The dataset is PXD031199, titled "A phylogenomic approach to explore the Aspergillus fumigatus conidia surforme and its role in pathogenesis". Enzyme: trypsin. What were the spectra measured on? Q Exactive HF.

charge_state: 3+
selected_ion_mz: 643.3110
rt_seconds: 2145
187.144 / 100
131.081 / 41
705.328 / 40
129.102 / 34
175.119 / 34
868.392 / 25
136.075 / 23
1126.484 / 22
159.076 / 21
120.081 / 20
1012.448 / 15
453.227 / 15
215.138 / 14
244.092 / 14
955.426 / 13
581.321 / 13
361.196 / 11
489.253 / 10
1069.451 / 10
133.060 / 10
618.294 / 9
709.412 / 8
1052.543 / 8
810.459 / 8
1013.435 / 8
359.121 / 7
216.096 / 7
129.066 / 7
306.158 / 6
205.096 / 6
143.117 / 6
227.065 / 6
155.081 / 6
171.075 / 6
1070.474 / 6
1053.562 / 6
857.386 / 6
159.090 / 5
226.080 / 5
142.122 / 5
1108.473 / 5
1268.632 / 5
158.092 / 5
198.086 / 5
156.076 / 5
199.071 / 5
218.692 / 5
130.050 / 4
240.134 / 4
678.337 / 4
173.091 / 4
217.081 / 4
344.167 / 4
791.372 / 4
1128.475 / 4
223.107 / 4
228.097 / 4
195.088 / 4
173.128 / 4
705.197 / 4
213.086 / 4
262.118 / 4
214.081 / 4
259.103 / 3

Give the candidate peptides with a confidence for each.
TLDQDSSENQTKKFMR (prob. 99%)

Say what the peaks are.
120.081 (imm F) | 158.092 (y1-NH3) | 175.119 (y1) | 187.144 (a2) | 215.138 (b2) | 306.158 (y2) | 359.121 (internal DQD) | 453.227 (y3) | 581.321 (y4) | 678.337 (y11++) | 709.412 (y5) | 791.372 (y13-NH3++) | 810.459 (y6) | 857.386 (y14++) | 868.392 (b15-H2O++) | 1268.632 (y10)